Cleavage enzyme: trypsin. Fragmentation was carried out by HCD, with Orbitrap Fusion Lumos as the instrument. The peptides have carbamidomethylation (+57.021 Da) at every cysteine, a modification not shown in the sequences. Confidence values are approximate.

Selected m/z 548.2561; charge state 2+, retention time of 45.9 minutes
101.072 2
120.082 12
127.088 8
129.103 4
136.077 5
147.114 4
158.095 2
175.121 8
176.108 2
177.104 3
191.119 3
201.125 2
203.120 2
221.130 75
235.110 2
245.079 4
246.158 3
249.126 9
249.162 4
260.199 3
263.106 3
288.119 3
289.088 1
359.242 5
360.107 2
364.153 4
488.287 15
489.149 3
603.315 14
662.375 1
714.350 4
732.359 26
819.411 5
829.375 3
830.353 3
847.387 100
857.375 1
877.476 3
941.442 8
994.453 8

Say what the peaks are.
immonium F = 120.082 | y1-NH3+ = 158.095 | y1+ = 175.121 | a2+ = 221.130 | internal FD-CO = 235.110 | internal DE = 245.079 | y2+ = 246.158 | b2+ = 249.126 | internal FD = 263.106 | y3+ = 359.242 | internal DED = 360.107 | b3+ = 364.153 | y4+ = 488.287 | internal DEDE = 489.149 | y5+ = 603.315 | y6-H2O+ = 714.350 | y6+ = 732.359 | y7-H2O+ = 829.375 | y7-NH3+ = 830.353 | y7+ = 847.387 | y8+ = 994.453

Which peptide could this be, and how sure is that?
TFDEDELAR (confidence 0.99)